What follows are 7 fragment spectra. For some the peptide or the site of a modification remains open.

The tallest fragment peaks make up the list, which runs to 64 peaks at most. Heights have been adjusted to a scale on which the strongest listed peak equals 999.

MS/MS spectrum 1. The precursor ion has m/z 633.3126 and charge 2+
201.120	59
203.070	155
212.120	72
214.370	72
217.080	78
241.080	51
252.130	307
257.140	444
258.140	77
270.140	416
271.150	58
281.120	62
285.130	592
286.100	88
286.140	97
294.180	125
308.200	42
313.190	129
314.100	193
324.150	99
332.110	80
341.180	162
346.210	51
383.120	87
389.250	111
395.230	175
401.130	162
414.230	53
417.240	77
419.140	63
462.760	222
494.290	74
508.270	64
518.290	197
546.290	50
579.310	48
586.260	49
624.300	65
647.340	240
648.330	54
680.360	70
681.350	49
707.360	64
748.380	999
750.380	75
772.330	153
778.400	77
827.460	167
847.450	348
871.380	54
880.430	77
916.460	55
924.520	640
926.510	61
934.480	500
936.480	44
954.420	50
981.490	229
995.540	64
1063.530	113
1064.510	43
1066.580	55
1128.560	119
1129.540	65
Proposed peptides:
- HFTAEGEVTFK (99%)
Chemical formula: C58H84N14O18
Monoisotopic mass: 1264.6088 Da
Order not shown by the fragments: A4-E5, G6-E7, F10-K11
Matched peaks:
294.180 y2
395.230 y3
494.290 y4
680.360 y6
880.430 y8
981.490 y9
1128.560 y10
285.130 b2
586.260 b5
772.330 b7
871.380 b8
954.420 b9-H2O
257.140 a2
624.300 precursor-H2O++
286.140 int GEV

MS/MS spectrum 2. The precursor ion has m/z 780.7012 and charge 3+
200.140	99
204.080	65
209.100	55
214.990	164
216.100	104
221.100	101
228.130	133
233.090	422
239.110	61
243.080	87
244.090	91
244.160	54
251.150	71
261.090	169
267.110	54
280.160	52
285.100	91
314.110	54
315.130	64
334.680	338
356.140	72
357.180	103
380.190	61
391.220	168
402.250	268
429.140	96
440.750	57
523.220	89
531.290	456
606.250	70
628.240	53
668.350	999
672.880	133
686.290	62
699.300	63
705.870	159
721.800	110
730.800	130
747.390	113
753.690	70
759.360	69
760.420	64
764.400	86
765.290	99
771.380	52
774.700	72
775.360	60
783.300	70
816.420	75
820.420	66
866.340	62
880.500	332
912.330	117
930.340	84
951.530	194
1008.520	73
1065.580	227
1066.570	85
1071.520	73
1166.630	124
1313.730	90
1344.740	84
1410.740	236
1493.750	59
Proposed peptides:
- EMADQAHM(ox)PFTNAVIHEVQR (99%)
Chemical formula: C99H154N30O32S2
Monoisotopic mass: 2339.0787 Da
Order not shown by the fragments: E1-M2, A3-H7, P9-F10, V18-R20
Matched peaks:
402.250 y3
531.290 y4
668.350 y5
334.680 y5++
391.220 y6++
880.500 y7
440.750 y7++
951.530 y8
1065.580 y9
1166.630 y10
1410.740 y12
705.870 y12++
261.090 b2
783.300 b7
930.340 b8
730.800 b13++
764.400 y6-NH3
243.080 b2-H2O
429.140 b4-H2O
628.240 b6-H2O
765.290 b7-H2O
866.340 b8-CH4SO
912.330 b8-H2O
686.290 b12-H2O++
721.800 b13-H2O++
774.700 precursor-H2O+++
216.100 int TN
251.150 int IH
267.110 int HE
285.100 int HM(ox)
315.130 int ADQ
356.140 int AHM(ox)
380.190 int IHE

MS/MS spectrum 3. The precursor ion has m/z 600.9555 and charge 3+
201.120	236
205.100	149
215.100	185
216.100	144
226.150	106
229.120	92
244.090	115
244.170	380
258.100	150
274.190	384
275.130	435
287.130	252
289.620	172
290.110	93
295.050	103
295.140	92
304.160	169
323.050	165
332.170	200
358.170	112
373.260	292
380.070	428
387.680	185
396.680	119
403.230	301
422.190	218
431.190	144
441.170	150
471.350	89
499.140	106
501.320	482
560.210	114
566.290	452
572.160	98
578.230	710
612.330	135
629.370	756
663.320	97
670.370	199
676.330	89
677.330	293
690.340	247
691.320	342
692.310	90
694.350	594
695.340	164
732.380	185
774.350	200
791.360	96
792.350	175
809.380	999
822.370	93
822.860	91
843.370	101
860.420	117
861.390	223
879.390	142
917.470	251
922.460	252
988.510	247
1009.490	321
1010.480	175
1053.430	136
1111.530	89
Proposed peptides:
- HHSTDITSLDQYVER (99%)
Chemical formula: C76H117N23O28
Monoisotopic mass: 1799.8438 Da
Order not shown by the fragments: S3-D5, E14-R15
Matched peaks:
304.160 y2
403.230 y3
566.290 y4
694.350 y5
809.380 y6
922.460 y7
1009.490 y8
275.130 b2
578.230 b5
289.620 b5++
691.320 b6
792.350 b7
396.680 b7++
879.390 b8
287.130 y2-NH3
676.330 y5-H2O
677.330 y5-NH3
791.360 y6-H2O
560.210 b5-H2O
774.350 b7-H2O
387.680 b7-H2O++
861.390 b8-H2O
431.190 b8-H2O++
663.320 a6
244.090 int DQ
441.170 int HSTD

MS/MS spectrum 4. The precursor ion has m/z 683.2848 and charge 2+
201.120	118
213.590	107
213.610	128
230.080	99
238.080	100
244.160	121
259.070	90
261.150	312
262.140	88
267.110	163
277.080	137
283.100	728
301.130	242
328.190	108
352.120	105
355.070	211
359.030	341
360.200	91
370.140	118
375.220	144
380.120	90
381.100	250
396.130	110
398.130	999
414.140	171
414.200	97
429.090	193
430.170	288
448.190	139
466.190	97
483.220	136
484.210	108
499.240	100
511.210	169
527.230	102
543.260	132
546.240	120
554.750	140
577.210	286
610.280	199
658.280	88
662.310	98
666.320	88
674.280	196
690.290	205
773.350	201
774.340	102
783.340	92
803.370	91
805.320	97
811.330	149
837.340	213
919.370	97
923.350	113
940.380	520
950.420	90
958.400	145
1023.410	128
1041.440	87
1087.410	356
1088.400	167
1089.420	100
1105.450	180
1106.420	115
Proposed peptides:
- EGNDLYHEM(ox)IE (85%)
- something else (15%)
Chemical formula: C57H84N14O23S
Monoisotopic mass: 1364.5554 Da
Order not shown by the fragments: E1-D4, H7-E8, M9-E11
Matched peaks:
674.280 y5
837.340 y6
950.420 y7
958.400 b8
610.280 y5-CH4SO
773.350 y6-CH4SO
283.100 b3-H2O
398.130 b4-H2O
511.210 b5-H2O
811.330 b7-H2O
940.380 b8-H2O
1087.410 b9-H2O
1088.400 b9-NH3
430.170 int YHE
527.230 int HEM(ox)I
543.260 int LYHE
577.210 int YHEM(ox)

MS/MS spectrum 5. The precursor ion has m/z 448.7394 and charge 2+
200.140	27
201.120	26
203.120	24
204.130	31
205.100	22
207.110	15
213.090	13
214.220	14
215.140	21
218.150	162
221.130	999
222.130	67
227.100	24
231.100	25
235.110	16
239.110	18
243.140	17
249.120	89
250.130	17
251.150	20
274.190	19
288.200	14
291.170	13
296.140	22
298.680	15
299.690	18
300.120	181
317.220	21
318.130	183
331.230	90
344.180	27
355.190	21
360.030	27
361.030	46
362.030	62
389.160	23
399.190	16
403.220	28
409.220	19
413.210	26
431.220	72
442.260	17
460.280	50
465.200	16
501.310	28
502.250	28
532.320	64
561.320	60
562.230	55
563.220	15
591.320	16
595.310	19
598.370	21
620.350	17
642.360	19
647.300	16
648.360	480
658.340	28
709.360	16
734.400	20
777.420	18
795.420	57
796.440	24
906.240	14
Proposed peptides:
- TFSTEIAK (99%)
Chemical formula: C40H65N9O14
Monoisotopic mass: 895.4651 Da
Order not shown by the fragments: A7-K8
Matched peaks:
218.150 y2
331.230 y3
460.280 y4
561.320 y5
648.360 y6
795.420 y7
249.120 b2
200.140 y2-H2O
201.120 y2-NH3
442.260 y4-H2O
222.130 y4-NH3++
777.420 y7-H2O
221.130 a2
300.120 int STE-H2O
318.130 int STE
344.180 int TEI

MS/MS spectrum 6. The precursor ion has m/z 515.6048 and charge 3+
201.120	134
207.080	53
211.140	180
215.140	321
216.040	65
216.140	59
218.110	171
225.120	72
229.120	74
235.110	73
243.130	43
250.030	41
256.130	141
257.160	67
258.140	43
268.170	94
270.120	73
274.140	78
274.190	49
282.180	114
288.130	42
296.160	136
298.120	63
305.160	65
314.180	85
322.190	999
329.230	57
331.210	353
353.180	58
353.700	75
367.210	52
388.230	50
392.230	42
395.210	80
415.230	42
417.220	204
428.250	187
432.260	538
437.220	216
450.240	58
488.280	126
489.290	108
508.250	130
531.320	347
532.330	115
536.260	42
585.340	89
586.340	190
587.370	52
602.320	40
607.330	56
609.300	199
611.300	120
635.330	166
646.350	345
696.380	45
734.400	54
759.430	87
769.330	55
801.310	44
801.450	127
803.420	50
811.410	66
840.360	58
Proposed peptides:
- VNVHGGAVSLGHPIGM (80%)
- something else (20%)
Matched peaks:
207.080 y2
417.220 y4
611.300 y6
811.410 y8
450.240 b4
635.330 b7
734.400 b8
296.160 b3-NH3
274.140 b6-NH3++
803.420 b9-H2O
607.330 a7

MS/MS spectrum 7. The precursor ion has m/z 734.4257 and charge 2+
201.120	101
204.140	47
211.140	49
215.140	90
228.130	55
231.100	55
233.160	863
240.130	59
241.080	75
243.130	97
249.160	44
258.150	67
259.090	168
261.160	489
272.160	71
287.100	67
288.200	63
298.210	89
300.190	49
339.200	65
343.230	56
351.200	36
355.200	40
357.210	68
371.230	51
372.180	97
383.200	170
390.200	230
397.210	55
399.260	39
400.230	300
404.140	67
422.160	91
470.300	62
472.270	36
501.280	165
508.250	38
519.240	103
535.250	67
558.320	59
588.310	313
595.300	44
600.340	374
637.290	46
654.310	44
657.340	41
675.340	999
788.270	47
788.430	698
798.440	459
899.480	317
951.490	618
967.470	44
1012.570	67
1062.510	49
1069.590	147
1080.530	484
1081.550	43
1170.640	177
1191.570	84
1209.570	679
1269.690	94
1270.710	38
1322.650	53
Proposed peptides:
- VVVTGITPTPLGEGK (99%)
Chemical formula: C66H114N16O21
Monoisotopic mass: 1466.8344 Da
Order not shown by the fragments: P10-L11, G12-K15
Matched peaks:
390.200 y4
600.340 y6
351.200 y7++
798.440 y8
899.480 y9
1012.570 y10
1069.590 y11
1170.640 y12
1269.690 y13
298.210 b3
399.260 b4

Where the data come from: organism=Rattus norvegicus. The study compares the hepatotoxicity of 3-n-butylphthalide and its major metabolites in primary human and rat hepatocytes, and maps covalent protein adducts formed by the reactive metabolite 3-OH-NBP. It also tests whether glutathione or N-acetylcysteine reduces these adducts. The single deposited run appears to be a control sample from rat hepatocytes. Digestion of the proteins employed trypsin. Acquisition instrument: Q Exactive HF-X.